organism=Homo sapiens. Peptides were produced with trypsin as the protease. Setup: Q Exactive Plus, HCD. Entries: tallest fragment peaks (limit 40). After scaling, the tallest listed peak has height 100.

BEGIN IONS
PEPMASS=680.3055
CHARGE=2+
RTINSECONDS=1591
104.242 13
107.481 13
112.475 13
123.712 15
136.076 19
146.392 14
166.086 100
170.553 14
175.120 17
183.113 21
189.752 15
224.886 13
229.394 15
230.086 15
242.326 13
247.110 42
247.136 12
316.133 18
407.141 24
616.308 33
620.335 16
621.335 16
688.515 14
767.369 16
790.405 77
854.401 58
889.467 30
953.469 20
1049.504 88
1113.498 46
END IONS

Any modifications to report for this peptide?
Yes. Present: oxidation on M2, carbamidomethylation on C3 and oxidation on M6.

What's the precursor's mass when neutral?
1358.596 Da, from (m/z − 1.00728) × 2.

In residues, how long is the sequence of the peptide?
Its length is 12 residues.

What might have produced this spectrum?
- VM(ox)C(cam)VSM(ox)GSTTVR - firm, 99%

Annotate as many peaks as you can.
y1 (175.120), b2-64 (183.113), b2 (247.110), b3 (407.141), y6 (620.335), y7 (767.369), y8-64 (790.405), y8 (854.401), y9-64 (889.467), y9 (953.469), y10-64 (1049.504), y10 (1113.498)